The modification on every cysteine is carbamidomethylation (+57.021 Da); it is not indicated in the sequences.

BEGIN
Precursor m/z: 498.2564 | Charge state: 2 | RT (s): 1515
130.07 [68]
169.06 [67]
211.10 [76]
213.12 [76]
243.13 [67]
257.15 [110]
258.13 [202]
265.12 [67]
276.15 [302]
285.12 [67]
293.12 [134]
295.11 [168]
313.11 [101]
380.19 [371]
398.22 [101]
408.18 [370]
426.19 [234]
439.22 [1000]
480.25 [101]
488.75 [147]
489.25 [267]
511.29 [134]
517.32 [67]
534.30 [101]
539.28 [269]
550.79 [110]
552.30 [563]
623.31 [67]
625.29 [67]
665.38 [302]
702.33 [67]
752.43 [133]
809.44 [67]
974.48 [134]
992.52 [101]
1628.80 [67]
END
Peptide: EGGSLIYEK
Est. probability: 99%
Molecular formula: C44H70N10O16; Share of listed intensity explained: 48%; Bond coverage: 4 of 8; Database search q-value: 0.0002; Source protein: Sodium-coupled neutral amino acid transporter 4 (Slc38a4, Q8R1S9); Species: Mus musculus; Observed mass: 994.498 Da; Order not fixed by the main ion series: E1-G2, G3-S4, Y7-K9
Identified fragments: 169.06 = b2-H2O, 313.11 = b4-H2O, 426.19 = b5-H2O, 439.22 = y3, 489.25 = precursor-H2O^2, 534.30 = y4-H2O, 539.28 = b6-H2O, 552.30 = y4, 665.38 = y5, 702.33 = b7-H2O, 809.44 = y7

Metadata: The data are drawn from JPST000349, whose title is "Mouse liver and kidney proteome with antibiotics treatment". Species sampled: Mus musculus. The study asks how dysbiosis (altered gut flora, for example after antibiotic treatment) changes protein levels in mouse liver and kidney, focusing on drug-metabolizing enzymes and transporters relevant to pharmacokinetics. Sample conditions: material: liver. Proteolysis: trypsin. Measurements were performed with TripleTOF 5600 as the instrument.